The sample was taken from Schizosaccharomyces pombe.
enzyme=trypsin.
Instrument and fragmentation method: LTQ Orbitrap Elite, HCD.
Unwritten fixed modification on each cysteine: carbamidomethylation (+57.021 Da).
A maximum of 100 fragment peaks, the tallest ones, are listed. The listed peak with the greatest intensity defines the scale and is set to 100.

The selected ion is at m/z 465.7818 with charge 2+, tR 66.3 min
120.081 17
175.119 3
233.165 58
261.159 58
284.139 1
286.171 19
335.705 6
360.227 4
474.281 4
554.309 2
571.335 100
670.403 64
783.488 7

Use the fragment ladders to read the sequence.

Neutral mass 929.549 Da (precursor m/z 465.7818, 2+).

Here is the y series, read from the C-terminus and starting from water plus a proton (19.018):
y1 175.119: +156.101 = R
y3 474.281: +299.162 = a mass that would fit L/I + W
y4 571.335: +97.054 = P
y5 670.403: +99.068 = V
y6 783.488: +113.085 = L/I
MH+ - last y ion: 147.07 = F

The b-ion series, read from the N-terminus, with a start of 1.007 (one proton):
b2 261.159: +260.152 = a mass that would fit F + L/I
b3 360.227: +99.068 = V

The steps fix FLVP[299.162 Da]R, where a mass stands for residues that they leave open. I and L are not distinguished.

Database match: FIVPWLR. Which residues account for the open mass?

299.162 Da is WL, whose residues add up to 299.163.
Peptide mass: 929.549 Da (calculated).

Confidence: 99%
Ions assigned:
| m/z | ion |
|---|---|
| 120.081 | imm. F |
| 175.119 | y1 |
| 233.165 | a2 |
| 261.159 | b2 |
| 284.139 | internal-PW |
| 286.171 | y4++ |
| 335.705 | y5++ |
| 360.227 | b3 |
| 474.281 | y3 |
| 554.309 | y4-NH3 |
| 571.335 | y4 |
| 670.403 | y5 |
| 783.488 | y6 |